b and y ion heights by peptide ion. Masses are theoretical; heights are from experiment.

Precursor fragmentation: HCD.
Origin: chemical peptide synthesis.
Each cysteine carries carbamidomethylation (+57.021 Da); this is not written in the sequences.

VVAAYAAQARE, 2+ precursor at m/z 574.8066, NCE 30
- MZ=1049.537|INT=0.04 [y10]
- MZ=950.469|INT=1.00 [y9]
- MZ=879.432|INT=0.36 [y8]
- MZ=808.395|INT=0.56 [y7]
- MZ=645.331|INT=0.54 [y6]
- MZ=575.319|INT=0.63 [b6]
- MZ=574.294|INT=0.44 [y5]
- MZ=504.282|INT=0.04 [b5]
- MZ=503.257|INT=0.12 [y4]
- MZ=440.220|INT=0.01 [y8^2]
- MZ=404.701|INT=0.06 [y7^2]
- MZ=375.199|INT=0.07 [y3]
- MZ=341.218|INT=0.15 [b4]
- MZ=304.162|INT=0.03 [y2]
- MZ=270.181|INT=0.41 [b3]
- MZ=199.144|INT=0.58 [b2]
- MZ=148.060|INT=0.04 [y1]

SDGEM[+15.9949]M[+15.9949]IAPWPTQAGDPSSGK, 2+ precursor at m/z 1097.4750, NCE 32
- MZ=1658.784|INT=0.01 [y16]
- MZ=1511.749|INT=0.04 [y15]
- MZ=1398.665|INT=0.32 [y14]
- MZ=1327.628|INT=0.79 [y13]
- MZ=1230.575|INT=0.08 [y12]
- MZ=1150.454|INT=0.06 [b10]
- MZ=1044.496|INT=0.90 [y11]
- MZ=964.375|INT=0.01 [b9]
- MZ=947.443|INT=0.05 [y10]
- MZ=867.322|INT=0.11 [b8]
- MZ=846.395|INT=0.06 [y9]
- MZ=796.285|INT=0.11 [b7]
- MZ=718.337|INT=0.22 [y8]
- MZ=683.201|INT=0.15 [b6]
- MZ=664.318|INT=0.02 [y13^2]
- MZ=647.299|INT=0.19 [y7]
- MZ=590.278|INT=0.06 [y6]
- MZ=536.166|INT=0.09 [b5]
- MZ=475.251|INT=1.00 [y5]
- MZ=389.130|INT=0.04 [b4]
- MZ=378.198|INT=0.05 [y4]
- MZ=291.166|INT=0.09 [y3]
- MZ=260.088|INT=0.01 [b3]
- MZ=204.134|INT=0.06 [y2]
- MZ=147.113|INT=0.01 [y1]

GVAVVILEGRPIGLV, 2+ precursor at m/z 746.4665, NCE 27
- MZ=1374.847|INT=0.01 [b14]
- MZ=1335.836|INT=0.02 [y13]
- MZ=1264.799|INT=0.05 [y12]
- MZ=1261.763|INT=0.08 [b13]
- MZ=1204.741|INT=0.12 [b12]
- MZ=1165.730|INT=0.65 [y11]
- MZ=1066.662|INT=0.93 [y10]
- MZ=994.604|INT=0.57 [b10]
- MZ=953.578|INT=1.00 [y9]
- MZ=840.494|INT=0.88 [y8]
- MZ=838.503|INT=0.04 [b9]
- MZ=781.482|INT=0.12 [b8]
- MZ=711.451|INT=0.99 [y7]
- MZ=687.927|INT=0.03 [b14^2]
- MZ=654.430|INT=0.14 [y6]
- MZ=652.439|INT=0.18 [b7]
- MZ=631.385|INT=0.04 [b13^2]
- MZ=583.369|INT=0.04 [y11^2]
- MZ=546.332|INT=0.02 [b11^2]
- MZ=539.355|INT=0.48 [b6]
- MZ=533.835|INT=0.03 [y10^2]
- MZ=498.329|INT=0.49 [y5]
- MZ=497.806|INT=0.07 [b10^2]
- MZ=477.293|INT=0.01 [y9^2]
- MZ=426.271|INT=0.68 [b5]
- MZ=401.276|INT=0.01 [y4]
- MZ=327.203|INT=0.94 [b4]
- MZ=288.192|INT=0.06 [y3]
- MZ=231.170|INT=0.05 [y2]
- MZ=228.134|INT=0.68 [b3]
- MZ=157.097|INT=0.11 [b2]
- MZ=118.086|INT=0.02 [y1]

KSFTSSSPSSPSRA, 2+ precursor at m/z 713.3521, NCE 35
- MZ=1297.602|INT=0.62 [y13]
- MZ=1210.570|INT=0.42 [y12]
- MZ=1063.501|INT=0.70 [y11]
- MZ=996.463|INT=0.12 [b10]
- MZ=962.454|INT=0.73 [y10]
- MZ=875.422|INT=0.52 [y9]
- MZ=788.390|INT=0.49 [y8]
- MZ=725.346|INT=0.21 [b7]
- MZ=701.358|INT=1.00 [y7]
- MZ=668.828|INT=0.29 [b13^2]
- MZ=551.282|INT=0.07 [b5]
- MZ=517.273|INT=0.07 [y5]
- MZ=464.250|INT=0.05 [b4]
- MZ=430.241|INT=0.22 [y4]
- MZ=363.203|INT=0.22 [b3]
- MZ=216.134|INT=0.27 [b2]

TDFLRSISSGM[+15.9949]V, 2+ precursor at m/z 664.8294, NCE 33
- MZ=1211.573|INT=0.17 [b11]
- MZ=1112.577|INT=0.13 [y10]
- MZ=1064.537|INT=1.00 [b10]
- MZ=1007.516|INT=0.23 [b9]
- MZ=965.508|INT=0.10 [y9]
- MZ=920.484|INT=0.47 [b8]
- MZ=852.424|INT=0.07 [y8]
- MZ=833.452|INT=0.78 [b7]
- MZ=720.367|INT=0.20 [b6]
- MZ=633.336|INT=0.72 [b5]
- MZ=609.291|INT=0.14 [y6]
- MZ=532.772|INT=0.10 [b10^2]
- MZ=496.207|INT=0.18 [y5]
- MZ=409.175|INT=0.12 [y4]
- MZ=364.150|INT=0.13 [b3]
- MZ=322.143|INT=0.21 [y3]
- MZ=265.122|INT=0.42 [y2]
- MZ=217.082|INT=0.33 [b2]
- MZ=118.086|INT=0.12 [y1]

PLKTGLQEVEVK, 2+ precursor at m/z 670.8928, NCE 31
- MZ=1243.726|INT=0.11 [y11]
- MZ=1194.673|INT=0.09 [b11]
- MZ=1130.642|INT=0.49 [y10]
- MZ=1095.604|INT=0.20 [b10]
- MZ=1002.547|INT=1.00 [y9]
- MZ=966.562|INT=0.11 [b9]
- MZ=901.499|INT=0.46 [y8]
- MZ=867.493|INT=0.09 [b8]
- MZ=844.477|INT=0.08 [y7]
- MZ=738.451|INT=0.05 [b7]
- MZ=731.393|INT=0.14 [y6]
- MZ=622.366|INT=0.31 [y11^2]
- MZ=610.392|INT=0.07 [b6]
- MZ=603.335|INT=0.10 [y5]
- MZ=597.840|INT=0.05 [b11^2]
- MZ=565.824|INT=0.97 [y10^2]
- MZ=548.306|INT=0.18 [b10^2]
- MZ=497.308|INT=0.03 [b5]
- MZ=483.785|INT=0.04 [b9^2]
- MZ=474.292|INT=0.15 [y4]
- MZ=440.287|INT=0.23 [b4]
- MZ=434.250|INT=0.05 [b8^2]
- MZ=375.224|INT=0.16 [y3]
- MZ=339.239|INT=0.30 [b3]
- MZ=246.181|INT=0.44 [y2]
- MZ=211.144|INT=0.43 [b2]
- MZ=147.113|INT=0.36 [y1]

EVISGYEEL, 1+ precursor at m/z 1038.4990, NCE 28
- MZ=810.388|INT=0.45 [y7]
- MZ=778.362|INT=0.62 [b7]
- MZ=697.304|INT=0.55 [y6]
- MZ=649.319|INT=0.84 [b6]
- MZ=486.256|INT=0.36 [b5]
- MZ=429.234|INT=0.33 [b4]
- MZ=390.187|INT=0.35 [y3]
- MZ=342.202|INT=0.49 [b3]
- MZ=261.145|INT=0.31 [y2]
- MZ=229.118|INT=1.00 [b2]